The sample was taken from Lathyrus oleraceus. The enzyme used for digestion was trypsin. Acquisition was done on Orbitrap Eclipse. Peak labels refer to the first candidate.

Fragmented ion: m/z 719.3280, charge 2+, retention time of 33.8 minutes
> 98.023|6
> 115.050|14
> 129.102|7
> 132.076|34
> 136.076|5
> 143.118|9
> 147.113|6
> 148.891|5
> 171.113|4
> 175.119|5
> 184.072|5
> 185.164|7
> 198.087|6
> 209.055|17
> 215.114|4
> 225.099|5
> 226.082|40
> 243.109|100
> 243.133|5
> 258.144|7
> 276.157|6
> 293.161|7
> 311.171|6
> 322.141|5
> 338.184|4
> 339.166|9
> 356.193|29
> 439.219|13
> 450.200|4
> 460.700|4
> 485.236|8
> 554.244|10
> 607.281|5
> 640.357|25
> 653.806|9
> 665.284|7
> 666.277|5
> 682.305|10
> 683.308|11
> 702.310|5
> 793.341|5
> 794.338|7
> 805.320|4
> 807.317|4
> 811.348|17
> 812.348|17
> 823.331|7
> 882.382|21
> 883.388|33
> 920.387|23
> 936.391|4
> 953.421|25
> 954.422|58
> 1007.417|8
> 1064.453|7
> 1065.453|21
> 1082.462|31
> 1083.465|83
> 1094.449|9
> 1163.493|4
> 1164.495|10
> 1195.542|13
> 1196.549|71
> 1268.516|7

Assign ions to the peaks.
243.109 b2
226.082 b2-NH3
1082.462 y9
356.193 b3
953.421 y8
882.382 y7
812.348 y6 isotope
811.348 y6
439.219 y3
1195.542 y10
554.244 y4
682.305 y5
339.166 b3-NH3
485.236 b4
1064.453 y9-H2O
665.284 y5-NH3
258.144 y2-H2O
129.102 y1-H2O
147.113 y1
276.157 y2
225.099 b2-H2O
793.341 y6-H2O
243.133 internal IE
136.076 immonium Y
215.114 a2
936.391 y8-NH3
338.184 b3-H2O

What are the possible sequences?
  NQIEAAEQDYEK: 99%

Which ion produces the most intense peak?
The identity of the m/z 243.109 peak is b2: the first 2 residues (NQ), charge 1+.